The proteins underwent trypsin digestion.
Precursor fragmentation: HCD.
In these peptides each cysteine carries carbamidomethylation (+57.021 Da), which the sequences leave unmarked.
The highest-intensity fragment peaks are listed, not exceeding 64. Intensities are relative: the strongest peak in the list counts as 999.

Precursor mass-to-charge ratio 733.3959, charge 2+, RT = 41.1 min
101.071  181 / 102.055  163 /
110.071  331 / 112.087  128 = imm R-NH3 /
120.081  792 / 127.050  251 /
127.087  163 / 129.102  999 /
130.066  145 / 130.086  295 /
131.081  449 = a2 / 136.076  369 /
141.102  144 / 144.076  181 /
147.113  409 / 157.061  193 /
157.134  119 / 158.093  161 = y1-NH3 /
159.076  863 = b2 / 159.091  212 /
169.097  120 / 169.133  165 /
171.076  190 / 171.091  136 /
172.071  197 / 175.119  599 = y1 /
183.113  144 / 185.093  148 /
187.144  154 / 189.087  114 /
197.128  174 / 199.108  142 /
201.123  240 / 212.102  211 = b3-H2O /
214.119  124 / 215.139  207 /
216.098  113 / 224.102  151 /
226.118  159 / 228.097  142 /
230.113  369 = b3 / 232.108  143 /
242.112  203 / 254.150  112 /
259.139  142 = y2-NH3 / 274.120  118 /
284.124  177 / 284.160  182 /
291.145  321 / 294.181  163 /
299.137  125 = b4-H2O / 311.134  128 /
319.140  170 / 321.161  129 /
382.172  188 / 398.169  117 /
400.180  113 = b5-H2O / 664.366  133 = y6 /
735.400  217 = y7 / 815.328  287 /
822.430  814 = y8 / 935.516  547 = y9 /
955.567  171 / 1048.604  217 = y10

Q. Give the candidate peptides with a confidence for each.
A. SAASTLISASSTITR
Confidence: high

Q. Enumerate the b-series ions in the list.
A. b2 and b3.

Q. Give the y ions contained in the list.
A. y1, y6, y7, y8, y9 and y10.